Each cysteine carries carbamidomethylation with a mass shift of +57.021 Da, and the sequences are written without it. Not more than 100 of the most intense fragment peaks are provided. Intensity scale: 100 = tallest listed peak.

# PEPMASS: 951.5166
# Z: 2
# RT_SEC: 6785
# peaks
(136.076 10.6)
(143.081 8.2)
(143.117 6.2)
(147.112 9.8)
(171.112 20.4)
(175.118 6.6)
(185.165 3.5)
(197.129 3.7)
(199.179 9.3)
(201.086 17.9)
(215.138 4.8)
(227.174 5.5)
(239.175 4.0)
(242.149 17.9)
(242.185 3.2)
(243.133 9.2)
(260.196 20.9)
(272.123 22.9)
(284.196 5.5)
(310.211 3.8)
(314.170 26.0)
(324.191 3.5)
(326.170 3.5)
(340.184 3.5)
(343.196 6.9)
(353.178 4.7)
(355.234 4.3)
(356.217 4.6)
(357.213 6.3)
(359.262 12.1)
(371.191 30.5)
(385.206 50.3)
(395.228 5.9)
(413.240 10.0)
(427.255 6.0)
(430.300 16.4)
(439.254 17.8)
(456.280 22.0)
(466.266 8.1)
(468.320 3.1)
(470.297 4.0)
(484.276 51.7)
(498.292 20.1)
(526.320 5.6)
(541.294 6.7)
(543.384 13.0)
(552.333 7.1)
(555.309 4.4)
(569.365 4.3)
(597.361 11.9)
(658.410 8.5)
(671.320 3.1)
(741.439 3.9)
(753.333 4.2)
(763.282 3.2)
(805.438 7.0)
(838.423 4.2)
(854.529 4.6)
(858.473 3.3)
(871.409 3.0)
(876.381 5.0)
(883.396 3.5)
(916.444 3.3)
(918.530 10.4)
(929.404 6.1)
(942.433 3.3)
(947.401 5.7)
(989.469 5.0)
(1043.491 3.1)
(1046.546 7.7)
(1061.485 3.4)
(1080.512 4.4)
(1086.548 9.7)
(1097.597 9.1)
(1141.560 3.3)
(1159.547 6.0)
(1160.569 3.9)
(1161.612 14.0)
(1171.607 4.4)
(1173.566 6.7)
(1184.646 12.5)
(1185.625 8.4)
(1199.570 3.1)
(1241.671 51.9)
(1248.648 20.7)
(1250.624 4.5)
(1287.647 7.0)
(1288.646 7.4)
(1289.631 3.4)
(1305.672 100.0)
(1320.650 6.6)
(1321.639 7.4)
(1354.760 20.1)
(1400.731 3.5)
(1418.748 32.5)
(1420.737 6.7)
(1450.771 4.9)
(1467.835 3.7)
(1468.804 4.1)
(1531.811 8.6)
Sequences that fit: {"VAAELIGSDQLM[Oxidation]DLAVLK": 0.99}
Modifications: oxidation on M12
Molecular formula: C83H144N20O28S
Precursor mass error: +0.4 ppm
Source protein: Membrane serine protease Do (BATR1942_18270, A0ABN3ZEK9)
Location: 145-162
Taxon: Bacillus atrophaeus
Observed mass: 1901.019 Da
Marked peaks:
ion	m/z
y12	1305.672
y12-CH4SO	1241.671
b5	484.276
int(AAEL)	385.206
y13	1418.748
b4	371.191
int(AEL)	314.170
int(AAE)	272.123
a5	456.280
y2	260.196
y11	1248.648
b2	171.112
y13-CH4SO	1354.760
b3	242.149
int(AE)	201.086
y4	430.300
y10	1161.612
y5	543.384
y11-CH4SO	1184.646
y3	359.262
b6	597.361
y8	918.530
int(ELIG)	413.240
y1	147.112
int(LI-CO)	199.179
int(EL)	243.133
y6	658.410
int(AA)	143.081
b5-H2O	466.266
y12-NH3	1288.646
y12-H2O	1287.647
y7	805.438
a4	343.196
a2	143.117
int(AELI)	427.255
int(LI)	227.174
int(LIG)	284.196
int(EL-CO)	215.138
b4-H2O	353.178
int(ELI)	356.217
y8-CH4SO	854.529
a6	569.365
b9-H2O	838.423
y14-CH4SO	1467.835
y13-H2O	1400.731
y2-H2O	242.185

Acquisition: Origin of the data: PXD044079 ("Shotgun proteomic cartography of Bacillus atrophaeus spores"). Organism(s): Bacillus atrophaeus ATCC 9372. Sample conditions: strain: ATCC 9372; material: spores; extract: SDS-PAGE single band, trypsin digest. Protease: trypsin. Instrument | Q Exactive HF.